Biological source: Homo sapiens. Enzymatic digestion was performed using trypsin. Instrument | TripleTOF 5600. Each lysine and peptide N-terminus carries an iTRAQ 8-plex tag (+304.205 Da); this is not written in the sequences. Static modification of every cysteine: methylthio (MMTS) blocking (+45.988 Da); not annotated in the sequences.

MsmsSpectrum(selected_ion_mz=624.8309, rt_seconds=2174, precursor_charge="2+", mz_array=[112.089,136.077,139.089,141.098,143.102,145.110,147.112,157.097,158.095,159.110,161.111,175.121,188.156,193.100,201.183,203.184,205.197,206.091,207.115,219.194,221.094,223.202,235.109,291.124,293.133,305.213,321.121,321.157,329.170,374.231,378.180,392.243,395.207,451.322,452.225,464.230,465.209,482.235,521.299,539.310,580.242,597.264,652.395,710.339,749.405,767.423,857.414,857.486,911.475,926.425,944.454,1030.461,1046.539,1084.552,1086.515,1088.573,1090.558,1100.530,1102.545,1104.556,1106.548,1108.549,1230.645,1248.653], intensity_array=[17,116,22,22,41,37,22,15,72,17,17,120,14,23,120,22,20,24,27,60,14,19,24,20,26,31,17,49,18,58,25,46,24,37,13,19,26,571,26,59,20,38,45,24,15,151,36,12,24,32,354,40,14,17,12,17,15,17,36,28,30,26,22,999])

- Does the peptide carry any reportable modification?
  No, none to report.

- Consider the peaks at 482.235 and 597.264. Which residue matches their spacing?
  The interval measures 115.029 and matches aspartate (D), residue mass 115.027.

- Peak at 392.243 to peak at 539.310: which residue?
  Here the gap is 147.067, a match for phenylalanine (F) with its residue mass of 147.068.

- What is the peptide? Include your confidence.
  SFLDSGYR (0.99)

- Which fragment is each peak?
  1248.653: precursor, 482.235: y4, 767.423: b4, 175.121: y1, 136.077: Y immonium, 158.095: y1-NH3, 539.310: b2, 321.157: y2-NH3, 392.243: b1, 652.395: b3, 597.264: y5, 857.414: y7, 305.213: tag ion, 465.209: y4-NH3, 521.299: b2-H2O, 378.180: y3-NH3, 395.207: y3, 710.339: y6, 911.475: b6, 580.242: y5-NH3, 464.230: y4-H2O, 749.405: b4-H2O

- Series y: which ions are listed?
  y1, y3, y4, y5, y6 and y7.

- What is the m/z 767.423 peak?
  m/z 767.423 = b4; the first 4 residues (SFLD), charge 1+.

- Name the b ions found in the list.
  b1, b2, b3, b4 and b6.